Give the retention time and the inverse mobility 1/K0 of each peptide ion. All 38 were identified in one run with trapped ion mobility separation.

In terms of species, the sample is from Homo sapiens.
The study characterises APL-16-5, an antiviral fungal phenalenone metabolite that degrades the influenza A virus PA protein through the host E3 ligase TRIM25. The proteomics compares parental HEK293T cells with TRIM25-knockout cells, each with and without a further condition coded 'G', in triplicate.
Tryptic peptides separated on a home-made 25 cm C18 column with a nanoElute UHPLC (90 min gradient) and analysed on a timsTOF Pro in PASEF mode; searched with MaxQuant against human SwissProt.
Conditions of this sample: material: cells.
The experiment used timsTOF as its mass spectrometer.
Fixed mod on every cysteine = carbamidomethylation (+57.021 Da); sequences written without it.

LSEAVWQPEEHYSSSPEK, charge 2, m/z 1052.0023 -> 1/K0 1.226, RT 36.2 min
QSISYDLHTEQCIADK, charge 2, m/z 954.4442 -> 1/K0 1.197, RT 33.8 min
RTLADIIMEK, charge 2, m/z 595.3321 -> 1/K0 0.915, RT 50.8 min
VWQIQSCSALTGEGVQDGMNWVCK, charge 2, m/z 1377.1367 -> 1/K0 1.344, RT 73.0 min
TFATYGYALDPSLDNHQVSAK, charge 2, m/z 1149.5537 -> 1/K0 1.329, RT 52.9 min
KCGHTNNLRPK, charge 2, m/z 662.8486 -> 1/K0 0.939, RT 4.6 min
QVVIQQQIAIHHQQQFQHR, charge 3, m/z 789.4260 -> 1/K0 0.997, RT 23.7 min
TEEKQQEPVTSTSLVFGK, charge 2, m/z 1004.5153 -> 1/K0 1.173, RT 38.7 min
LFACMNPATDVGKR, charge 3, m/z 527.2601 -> 1/K0 0.821, RT 37.4 min
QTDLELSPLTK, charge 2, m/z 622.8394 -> 1/K0 0.940, RT 45.3 min
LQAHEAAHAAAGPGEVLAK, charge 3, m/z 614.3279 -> 1/K0 0.902, RT 18.2 min
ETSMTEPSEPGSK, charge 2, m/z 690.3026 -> 1/K0 0.932, RT 12.4 min
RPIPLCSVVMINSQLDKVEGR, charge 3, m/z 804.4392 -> 1/K0 1.080, RT 62.2 min
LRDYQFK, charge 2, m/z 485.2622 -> 1/K0 0.866, RT 15.2 min
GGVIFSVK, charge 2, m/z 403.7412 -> 1/K0 0.760, RT 38.7 min
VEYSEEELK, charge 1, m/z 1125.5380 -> 1/K0 1.212, RT 20.7 min
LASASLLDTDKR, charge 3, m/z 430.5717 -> 1/K0 0.771, RT 26.2 min
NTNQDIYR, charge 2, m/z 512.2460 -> 1/K0 0.843, RT 10.6 min
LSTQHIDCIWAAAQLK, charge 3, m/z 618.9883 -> 1/K0 0.897, RT 57.7 min
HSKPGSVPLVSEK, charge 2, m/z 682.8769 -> 1/K0 0.970, RT 12.6 min
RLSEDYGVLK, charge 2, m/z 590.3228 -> 1/K0 0.927, RT 25.3 min
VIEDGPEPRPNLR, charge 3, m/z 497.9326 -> 1/K0 0.775, RT 22.2 min
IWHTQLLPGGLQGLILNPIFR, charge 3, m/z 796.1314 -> 1/K0 0.953, RT 88.8 min
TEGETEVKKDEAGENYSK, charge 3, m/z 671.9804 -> 1/K0 0.904, RT 7.7 min
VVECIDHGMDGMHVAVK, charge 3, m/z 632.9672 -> 1/K0 0.900, RT 34.2 min
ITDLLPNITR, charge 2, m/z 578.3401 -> 1/K0 0.891, RT 56.8 min
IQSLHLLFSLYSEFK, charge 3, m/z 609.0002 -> 1/K0 0.870, RT 83.9 min
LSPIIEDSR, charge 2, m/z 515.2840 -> 1/K0 0.854, RT 30.2 min
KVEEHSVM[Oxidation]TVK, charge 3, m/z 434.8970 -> 1/K0 0.768, RT 7.2 min
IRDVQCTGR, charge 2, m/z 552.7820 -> 1/K0 0.880, RT 7.3 min
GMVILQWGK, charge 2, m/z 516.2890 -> 1/K0 0.846, RT 60.7 min
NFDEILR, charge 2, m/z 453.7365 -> 1/K0 0.813, RT 42.2 min
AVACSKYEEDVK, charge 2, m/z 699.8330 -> 1/K0 1.034, RT 11.0 min
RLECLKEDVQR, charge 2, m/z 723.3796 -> 1/K0 1.024, RT 13.1 min
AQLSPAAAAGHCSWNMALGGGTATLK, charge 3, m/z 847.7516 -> 1/K0 1.142, RT 54.9 min
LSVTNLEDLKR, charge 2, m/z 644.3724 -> 1/K0 0.980, RT 39.8 min
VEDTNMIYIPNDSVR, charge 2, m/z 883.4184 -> 1/K0 1.100, RT 51.9 min
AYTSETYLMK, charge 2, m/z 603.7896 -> 1/K0 0.937, RT 32.7 min